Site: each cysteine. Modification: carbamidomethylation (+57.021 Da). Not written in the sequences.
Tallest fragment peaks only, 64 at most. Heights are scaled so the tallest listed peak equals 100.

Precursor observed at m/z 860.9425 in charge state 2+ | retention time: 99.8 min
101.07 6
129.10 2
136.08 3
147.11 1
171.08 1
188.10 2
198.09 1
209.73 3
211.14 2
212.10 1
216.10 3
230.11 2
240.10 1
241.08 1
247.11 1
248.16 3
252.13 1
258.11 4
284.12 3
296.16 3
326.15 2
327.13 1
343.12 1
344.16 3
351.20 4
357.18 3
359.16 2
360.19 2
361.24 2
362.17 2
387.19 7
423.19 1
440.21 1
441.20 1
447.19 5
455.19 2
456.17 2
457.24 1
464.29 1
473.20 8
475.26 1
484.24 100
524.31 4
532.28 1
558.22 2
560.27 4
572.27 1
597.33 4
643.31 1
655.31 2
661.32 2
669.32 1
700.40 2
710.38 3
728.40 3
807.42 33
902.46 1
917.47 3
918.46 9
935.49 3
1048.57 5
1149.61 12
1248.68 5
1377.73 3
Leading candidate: NTQEVTLQPGEYITK
Match probability: 0.99
Alternative assignments: none
Chemical formula: C75H121N19O27; Calculated mass: 1719.8679 Da; Explained intensity: 46%; Protein match: Pancreatic adenocarcinoma up-regulated factor (ZG16B, Q96DA0); Protein positions: 71-85; Stretches of unproven order: N1-T2, P9-E11
Peak assignments:
y1: 147.11
y2: 248.16
y3: 361.24
y4: 524.31
y7: 807.42
y8: 935.49
y9: 1048.57
y10: 1149.61
y11: 1248.68
y12: 1377.73
b2: 216.10
b3: 344.16
b4: 473.20
b5: 572.27
y1-H2O: 129.10
y8-H2O: 917.47
y8-NH3: 918.46
b2-H2O: 198.09
b3-H2O: 326.15
b3-NH3: 327.13
b4-H2O: 455.19
b4-NH3: 456.17
b6-H2O: 655.31
a2: 188.10
PGE internal: 284.12
QEV internal: 357.18
TQE internal: 359.16
PGEY internal: 447.19
PGEYI internal: 560.27
PGEYIT internal: 661.32
immonium Q: 101.07
immonium Y: 136.08

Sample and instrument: In terms of species, the sample is from Homo sapiens. The sample: material: stimulated saliva; extract: LysC and trypsin digest; method: nano-LC C18 reversed phase, Q Exactive HF, top12 DDA HCD. The peptide ions were fragmented by HCD.